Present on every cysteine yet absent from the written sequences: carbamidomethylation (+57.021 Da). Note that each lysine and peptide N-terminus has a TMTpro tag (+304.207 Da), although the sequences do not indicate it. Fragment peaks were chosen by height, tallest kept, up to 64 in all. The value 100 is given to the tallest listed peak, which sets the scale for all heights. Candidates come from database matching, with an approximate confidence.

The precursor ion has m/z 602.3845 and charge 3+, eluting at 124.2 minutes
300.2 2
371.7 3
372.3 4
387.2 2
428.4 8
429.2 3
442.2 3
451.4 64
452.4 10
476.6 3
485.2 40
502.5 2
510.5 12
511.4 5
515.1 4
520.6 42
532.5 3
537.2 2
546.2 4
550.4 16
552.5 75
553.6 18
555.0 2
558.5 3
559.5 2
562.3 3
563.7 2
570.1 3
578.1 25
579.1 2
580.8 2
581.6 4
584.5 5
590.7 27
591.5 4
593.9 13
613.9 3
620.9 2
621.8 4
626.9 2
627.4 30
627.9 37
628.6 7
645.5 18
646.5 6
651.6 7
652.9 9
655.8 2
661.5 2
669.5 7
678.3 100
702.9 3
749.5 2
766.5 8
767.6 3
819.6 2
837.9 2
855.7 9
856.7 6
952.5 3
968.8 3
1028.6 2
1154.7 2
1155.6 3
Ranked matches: {"LNIPLLADVTK": "high"}
Formula: C71[13C]14H147N15[15N]4O22; Calculated monoisotopic mass: 1804.1319 Da; Bond coverage: 7 of 10; Taxon: Mus musculus; Specificity: one end was not made by the enzyme; Order not fixed by the main ion series: L1-I3, P4-L5
Fragment annotation: [(428.4, "b5^2"), (451.4, "y1"), (452.4, "y1 13C"), (485.2, "b6^2"), (520.6, "b7^2"), (552.5, "y2"), (553.6, "y2 13C"), (578.1, "b8^2"), (627.4, "b9^2 or b3-H2O"), (645.5, "b3"), (646.5, "b3 13C"), (651.6, "y3"), (678.3, "b10^2"), (749.5, "y4-NH3"), (766.5, "y4"), (767.6, "y4 13C"), (855.7, "b5"), (856.7, "b5 13C"), (968.8, "b6"), (1154.7, "b8")]

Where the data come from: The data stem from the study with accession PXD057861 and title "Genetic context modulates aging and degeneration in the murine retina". The sample was taken from Mus musculus. Sample conditions: material: retina; mixed conditions: nine mouse strains at 4, 12 and 18 months, both sexes, plus pooled carrier channel. Proteolysis: trypsin. Instrument = Orbitrap Eclipse; fragmentation = CID. MS2 resolution: low (0.5 m/z tolerance).